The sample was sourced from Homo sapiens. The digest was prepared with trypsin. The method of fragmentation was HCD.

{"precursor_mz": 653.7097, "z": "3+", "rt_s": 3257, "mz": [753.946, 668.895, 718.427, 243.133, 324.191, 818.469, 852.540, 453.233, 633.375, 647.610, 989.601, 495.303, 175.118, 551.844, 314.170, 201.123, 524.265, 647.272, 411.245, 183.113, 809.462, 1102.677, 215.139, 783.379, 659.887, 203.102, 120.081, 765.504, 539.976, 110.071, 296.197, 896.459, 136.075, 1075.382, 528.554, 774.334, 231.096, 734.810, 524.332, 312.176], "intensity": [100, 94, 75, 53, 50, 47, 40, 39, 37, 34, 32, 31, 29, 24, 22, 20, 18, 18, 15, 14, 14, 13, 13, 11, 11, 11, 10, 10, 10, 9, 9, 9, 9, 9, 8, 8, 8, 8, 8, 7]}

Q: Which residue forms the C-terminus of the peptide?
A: Arginine [R].

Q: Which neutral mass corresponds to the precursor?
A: 1958.107 Da, the result of (m/z minus 1.00728) times 3.

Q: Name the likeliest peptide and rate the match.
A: (-17.03)-QVLEAVAYLHSLKIVHR
Assignment confidence: 99%

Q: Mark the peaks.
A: 110.071 [imm. H], 136.075 [imm. Y], 175.118 [y1], 183.113 [a2], 201.123 [internal SL], 215.139 [internal LE-CO], 243.133 [internal LE], 296.197 [a3], 312.176 [y2], 314.170 [internal LEA], 324.191 [b3], 411.245 [y3], 453.233 [b4], 495.303 [y8++], 524.265 [b5], 524.332 [y4], 551.844 [y9++], 633.375 [y10++], 659.887 [y11-H2O++], 668.895 [y11++], 718.427 [y12++], 753.946 [y13++], 765.504 [y6], 809.462 [y14-H2O++], 818.469 [y14++], 852.540 [y7], 989.601 [y8], 1102.677 [y9]